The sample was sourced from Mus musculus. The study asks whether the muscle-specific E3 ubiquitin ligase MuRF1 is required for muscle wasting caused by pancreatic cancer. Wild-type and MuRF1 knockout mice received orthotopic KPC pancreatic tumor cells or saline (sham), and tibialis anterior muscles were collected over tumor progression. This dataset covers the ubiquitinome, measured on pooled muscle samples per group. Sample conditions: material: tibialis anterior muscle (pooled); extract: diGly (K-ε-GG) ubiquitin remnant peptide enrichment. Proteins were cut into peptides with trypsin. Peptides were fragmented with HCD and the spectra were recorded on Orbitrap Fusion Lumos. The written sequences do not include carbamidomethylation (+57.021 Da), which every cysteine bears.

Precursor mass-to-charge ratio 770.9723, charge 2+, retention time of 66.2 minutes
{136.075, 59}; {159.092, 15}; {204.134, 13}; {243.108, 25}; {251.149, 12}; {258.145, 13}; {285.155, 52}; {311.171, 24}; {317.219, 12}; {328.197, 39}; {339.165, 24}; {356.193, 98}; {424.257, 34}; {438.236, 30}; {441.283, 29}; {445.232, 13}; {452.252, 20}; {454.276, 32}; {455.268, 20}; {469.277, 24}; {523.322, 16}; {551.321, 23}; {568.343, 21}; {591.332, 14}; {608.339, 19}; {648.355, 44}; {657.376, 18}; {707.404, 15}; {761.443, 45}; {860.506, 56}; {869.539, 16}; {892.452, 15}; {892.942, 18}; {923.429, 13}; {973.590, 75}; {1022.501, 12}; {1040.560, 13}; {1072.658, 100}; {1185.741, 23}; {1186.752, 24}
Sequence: LGNAIVIVLGHHLGK, very strong
Mods: none
Calculated mass: 1539.9249 Da
Intensity explained: 70%
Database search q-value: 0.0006
Neutral mass: 1539.930 Da
Ions assigned:
{136.075, 59} ?; {159.092, 15} ?; {204.134, 13} y2+; {243.108, 25} internal GNA; {251.149, 12} internal HL; {258.145, 13} ?; {285.155, 52} b3+; {311.171, 24} ?; {317.219, 12} y3+; {328.197, 39} a4+; {339.165, 24} b4-NH3+; {356.193, 98} b4+; {424.257, 34} ?; {438.236, 30} ?; {441.283, 29} a5+; {445.232, 13} internal LGHH; {452.252, 20} b5-NH3+; {454.276, 32} y4+; {455.268, 20} ?; {469.277, 24} b5+; {523.322, 16} ?; {551.321, 23} b6-NH3+; {568.343, 21} b6+; {591.332, 14} y5+; {608.339, 19} ?; {648.355, 44} y6+; {657.376, 18} ?; {707.404, 15} ?; {761.443, 45} y7+; {860.506, 56} y8+; {869.539, 16} ?; {892.452, 15} ?; {892.942, 18} ?; {923.429, 13} ?; {973.590, 75} y9+; {1022.501, 12} ?; {1040.560, 13} ?; {1072.658, 100} y10+; {1185.741, 23} y11+; {1186.752, 24} y11+ isotope